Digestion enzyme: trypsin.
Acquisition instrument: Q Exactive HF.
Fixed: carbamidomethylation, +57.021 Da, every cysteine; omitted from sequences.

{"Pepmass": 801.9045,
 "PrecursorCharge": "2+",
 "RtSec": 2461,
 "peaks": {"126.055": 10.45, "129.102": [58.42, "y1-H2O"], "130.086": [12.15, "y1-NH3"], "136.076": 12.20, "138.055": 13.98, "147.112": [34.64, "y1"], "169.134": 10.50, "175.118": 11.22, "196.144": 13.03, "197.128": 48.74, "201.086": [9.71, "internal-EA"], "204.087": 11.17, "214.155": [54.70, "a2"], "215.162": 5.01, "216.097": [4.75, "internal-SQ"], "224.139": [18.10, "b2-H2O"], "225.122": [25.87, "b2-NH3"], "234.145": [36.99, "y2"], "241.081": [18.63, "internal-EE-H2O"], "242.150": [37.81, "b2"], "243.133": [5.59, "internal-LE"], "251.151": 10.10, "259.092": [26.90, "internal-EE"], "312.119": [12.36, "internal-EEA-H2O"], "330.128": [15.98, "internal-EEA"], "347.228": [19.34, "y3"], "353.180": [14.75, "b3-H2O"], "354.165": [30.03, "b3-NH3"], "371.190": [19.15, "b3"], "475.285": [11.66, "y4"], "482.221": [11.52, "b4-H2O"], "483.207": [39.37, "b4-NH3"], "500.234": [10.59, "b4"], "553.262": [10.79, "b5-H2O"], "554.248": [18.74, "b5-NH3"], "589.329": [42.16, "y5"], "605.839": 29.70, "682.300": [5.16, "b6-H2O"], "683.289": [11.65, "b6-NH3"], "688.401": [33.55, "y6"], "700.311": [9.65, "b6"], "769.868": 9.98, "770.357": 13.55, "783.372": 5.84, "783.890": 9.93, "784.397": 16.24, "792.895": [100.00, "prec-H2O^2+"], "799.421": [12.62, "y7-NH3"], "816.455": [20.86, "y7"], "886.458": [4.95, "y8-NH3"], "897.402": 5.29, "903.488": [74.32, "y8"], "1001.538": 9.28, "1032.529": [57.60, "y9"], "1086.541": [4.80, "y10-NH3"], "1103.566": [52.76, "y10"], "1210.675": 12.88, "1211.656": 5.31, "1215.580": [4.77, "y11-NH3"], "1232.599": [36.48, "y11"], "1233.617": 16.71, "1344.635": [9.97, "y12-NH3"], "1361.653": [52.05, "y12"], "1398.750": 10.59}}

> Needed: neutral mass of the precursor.
1601.794 Da = 2 × (m/z − 1.00728).

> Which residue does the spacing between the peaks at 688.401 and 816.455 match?
The spacing of 128.054 matches glutamine (Q), whose residue mass is 128.059.

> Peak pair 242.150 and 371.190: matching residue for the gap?
The residue matching the gap of 129.040 is glutamate (E), residue mass 129.043.

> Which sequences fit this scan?
QLEEAESQVNQLSK
P(correct): 0.99

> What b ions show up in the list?
b2, b3, b4 and b6.

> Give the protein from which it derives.
Myosin heavy chain, muscle (A0A7M7PYU5), residues 1349 to 1362; it is shared, with other genes numbering 29.

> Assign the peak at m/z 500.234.
m/z 500.234 = b4; the first 4 residues (QLEE), charge 1+.

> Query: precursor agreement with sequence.
The calculated m/z comes out at 801.9021, for an error of +3.0 ppm.